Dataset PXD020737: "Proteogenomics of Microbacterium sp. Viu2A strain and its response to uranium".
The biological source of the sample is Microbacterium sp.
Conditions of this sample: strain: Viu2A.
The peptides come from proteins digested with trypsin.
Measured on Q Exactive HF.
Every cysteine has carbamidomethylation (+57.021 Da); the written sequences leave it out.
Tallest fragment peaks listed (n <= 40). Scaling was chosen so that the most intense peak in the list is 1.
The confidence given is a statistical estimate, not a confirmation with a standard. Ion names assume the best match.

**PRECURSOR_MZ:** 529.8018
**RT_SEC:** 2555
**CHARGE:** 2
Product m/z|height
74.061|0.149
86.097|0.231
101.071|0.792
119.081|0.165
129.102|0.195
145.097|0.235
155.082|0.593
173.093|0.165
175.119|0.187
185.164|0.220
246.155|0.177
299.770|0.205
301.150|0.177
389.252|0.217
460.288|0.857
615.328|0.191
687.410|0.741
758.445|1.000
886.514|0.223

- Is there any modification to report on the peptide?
  No modifications to list.

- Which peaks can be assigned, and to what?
  y1+ +R at 175.12; y3+ +TL at 389.25; y4+ +A at 460.29; y6+ +NI at 687.41; y7+ +A at 758.45; y8+ +Q at 886.51; b2+ +AT at 173.09; b3+ +Q at 301.15; b2-H2O+ at 155.08; a2+ at 145.10; imm. T at 74.06; imm. L/I at 86.10; imm. Q at 101.07

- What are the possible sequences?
    ATQANIATLR (prob. 0.99)

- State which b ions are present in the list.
  b2 and b3.